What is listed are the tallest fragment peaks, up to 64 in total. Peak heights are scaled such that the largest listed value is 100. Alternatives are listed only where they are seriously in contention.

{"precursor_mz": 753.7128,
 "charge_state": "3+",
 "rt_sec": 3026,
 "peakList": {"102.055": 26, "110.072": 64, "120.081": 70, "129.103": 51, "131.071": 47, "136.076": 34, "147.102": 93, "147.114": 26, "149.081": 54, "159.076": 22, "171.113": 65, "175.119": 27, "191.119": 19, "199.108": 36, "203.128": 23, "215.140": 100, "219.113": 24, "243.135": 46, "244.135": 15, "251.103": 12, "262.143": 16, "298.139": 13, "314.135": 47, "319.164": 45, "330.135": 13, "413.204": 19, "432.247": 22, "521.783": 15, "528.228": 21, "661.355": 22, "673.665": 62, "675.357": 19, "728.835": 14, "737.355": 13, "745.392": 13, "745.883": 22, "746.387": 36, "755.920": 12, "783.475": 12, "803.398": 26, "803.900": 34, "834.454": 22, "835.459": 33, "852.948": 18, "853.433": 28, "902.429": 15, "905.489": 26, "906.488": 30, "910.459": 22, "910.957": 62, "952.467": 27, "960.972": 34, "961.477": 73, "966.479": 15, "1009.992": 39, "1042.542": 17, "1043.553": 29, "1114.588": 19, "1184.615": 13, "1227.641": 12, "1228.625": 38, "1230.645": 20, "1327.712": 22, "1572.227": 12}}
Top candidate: LEPTDVDYVNAHATSTLLGDK [0.99]
Mods: none
Calculated mass: 2258.1067 Da
Explained intensity: 33%
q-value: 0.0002
Protein match: 3-oxoacyl-[acyl-carrier-protein] synthase homolog (CEM1, P39525)
Location: 311-331
Precursor neutral mass: 2258.117 Da
Stretches of unproven order: L1-E2, P3-D7, Y8-V9, N10-A11, T14-L17
Explained peaks:
imm(E)	102.06
imm(H)	110.07
y1-H2O	129.10
imm(Y)	136.08
y1	147.11
a2	215.14
b2	243.14
y2-H2O	244.14
y2	262.14
int(PTD)	314.14
y3	319.16
int(DVD)	330.14
int(PTDV)	413.20
y4	432.25
y10 2+	521.78
y14 2+	745.39
y8	834.45
y9	905.49
y9 isotope	906.49
y10	1042.54
y12	1227.64

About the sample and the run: Taxonomy: Saccharomyces cerevisiae. Conditions of this sample: material: mitochondria; genotype: wild type; method: Orbitrap Exploris 480, DDA positive mode. Digestion of the proteins employed trypsin. For these spectra the fragmentation method was HCD.